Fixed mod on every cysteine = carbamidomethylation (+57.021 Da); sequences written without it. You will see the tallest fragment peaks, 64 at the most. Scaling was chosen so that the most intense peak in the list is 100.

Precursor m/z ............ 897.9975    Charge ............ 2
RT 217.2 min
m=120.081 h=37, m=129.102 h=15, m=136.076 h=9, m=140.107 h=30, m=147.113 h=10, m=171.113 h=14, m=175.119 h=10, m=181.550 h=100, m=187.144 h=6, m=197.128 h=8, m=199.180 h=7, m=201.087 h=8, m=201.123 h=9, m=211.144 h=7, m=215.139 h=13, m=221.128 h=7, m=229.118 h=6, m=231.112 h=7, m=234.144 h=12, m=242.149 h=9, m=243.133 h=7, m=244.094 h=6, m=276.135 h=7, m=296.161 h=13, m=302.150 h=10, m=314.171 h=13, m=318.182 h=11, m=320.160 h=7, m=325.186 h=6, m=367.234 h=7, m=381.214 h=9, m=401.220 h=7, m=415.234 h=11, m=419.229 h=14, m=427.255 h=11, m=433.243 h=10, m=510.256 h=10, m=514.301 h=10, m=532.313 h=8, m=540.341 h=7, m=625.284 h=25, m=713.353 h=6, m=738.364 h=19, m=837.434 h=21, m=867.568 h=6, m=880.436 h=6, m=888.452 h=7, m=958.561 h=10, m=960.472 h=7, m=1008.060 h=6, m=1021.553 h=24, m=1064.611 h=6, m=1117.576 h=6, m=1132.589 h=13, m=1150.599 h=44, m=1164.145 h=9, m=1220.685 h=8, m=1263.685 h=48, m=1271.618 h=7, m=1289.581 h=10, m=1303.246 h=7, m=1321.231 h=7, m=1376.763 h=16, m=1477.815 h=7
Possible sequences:
* VAFTLLEK[Propionyl]VLDEFSK 90%
Calculated mass: 1793.9815 Da
Cleavages seen: 13 of 14
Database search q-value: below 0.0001
From protein: Synaptobrevin homolog YKT6 (YKT6, O15498)
Protein positions: 89-103
Protein's organism: Homo sapiens
Observed mass: 1793.980 Da
Residues the ladder does not order: V1-A2
Fragment assignments: imm(F) 120.081, y1-H2O 129.102, y1 147.113, b2 171.113, int. TL-CO 187.144, int. TL-H2O 197.128, int. LD-CO 201.123, int. TL 215.139, int. LD 229.118, y2 234.144, int. LE 243.133, int. EK[Propionyl]-H2O 296.161, int. AFT-H2O 302.150, int. EK[Propionyl] 314.171, b3 318.182, int. AFT 320.160, y3 381.214, b4-H2O 401.220, b4 419.229, int. LEK[Propionyl] 427.255, int. AFTL 433.243, y4 510.256, b5-H2O 514.301, b5 532.313, int. LLEK[Propionyl] 540.341, y5 625.284, y6 738.364, y7 837.434, b8 958.561, y8 1021.553, y9-H2O 1132.589, y9 1150.599, y10 1263.685, y11 1376.763, y12 1477.815

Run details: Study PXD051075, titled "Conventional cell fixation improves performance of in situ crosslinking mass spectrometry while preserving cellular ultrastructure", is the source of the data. Organisms in this study: Escherichia coli and Homo sapiens. The sample: strain: A549; material: cells; treatment: 4% formaldehyde fixation; dose: 1 mM labeling reagent; time: 30 min labeling; medium: Ham's F-12K with 10% FBS. Cleaved with trypsin. The instrument in this experiment was Orbitrap Eclipse; ions were fragmented by HCD.